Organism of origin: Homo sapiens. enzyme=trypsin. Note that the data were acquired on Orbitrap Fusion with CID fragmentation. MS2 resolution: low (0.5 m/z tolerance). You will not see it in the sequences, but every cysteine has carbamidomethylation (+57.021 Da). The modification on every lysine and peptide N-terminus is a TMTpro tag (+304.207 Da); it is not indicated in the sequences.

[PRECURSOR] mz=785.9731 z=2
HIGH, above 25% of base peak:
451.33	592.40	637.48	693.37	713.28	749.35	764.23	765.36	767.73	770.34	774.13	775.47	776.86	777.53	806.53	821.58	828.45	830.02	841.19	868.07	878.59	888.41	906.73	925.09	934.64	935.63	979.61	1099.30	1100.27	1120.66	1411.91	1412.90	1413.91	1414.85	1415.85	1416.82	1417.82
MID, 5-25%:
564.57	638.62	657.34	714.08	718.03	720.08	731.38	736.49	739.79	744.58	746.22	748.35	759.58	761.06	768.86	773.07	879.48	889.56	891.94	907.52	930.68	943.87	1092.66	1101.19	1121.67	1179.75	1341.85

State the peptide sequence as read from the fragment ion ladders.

At charge 2+, a precursor m/z of 785.9731 gives a neutral mass of 1569.932 Da.

From a start of water plus a proton (19.018), the y ions read from the C-terminal end:
y2 637.48: +618.46 = a gap that may be K(+304.21) + W (this step gives no order)
y3 765.36: +127.88 = Q
y4 878.59: +113.23 = L/I
y5 979.61: +101.02 = T
y6 1092.66: +113.05 = L/I
y7 1179.75: +87.09 = S
From the last y ion to the whole peptide (MH+): 391.19 = S with the terminal +304.21

b-ion series, N-terminus onward, starting at 1.007 (a proton):
b? 592.40: +591.39 = a gap that may be M + R, or T + W, after taking off the terminal +304.21 (this step gives no order)
b? 693.37: +100.97 = T
b? 806.53: +113.16 = L/I
b? 934.64: +128.11 = Q
b? 1120.66: +186.02 = W
From the last b ion up to MH+ less water: 432.27 = K(+304.21)

The assignment is SSLTLQWK, and calculation gives its mass as 1569.938 Da. The steps do not tell L from I, so the letters chosen there are not shown by the ladders.

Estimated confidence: secure, 99%
Peak identities: 451.33 is y1 or a2, 592.40 is b3, 637.48 is y2, 638.62 is y2 isotope, 693.37 is b4, 765.36 is y3, 776.86 is prec-H2O++, 806.53 is b5, 878.59 is y4, 879.48 is y4 isotope, 934.64 is b6, 935.63 is b6 isotope, 979.61 is y5, 1092.66 is y6, 1120.66 is b7, 1121.67 is b7 isotope, 1179.75 is y7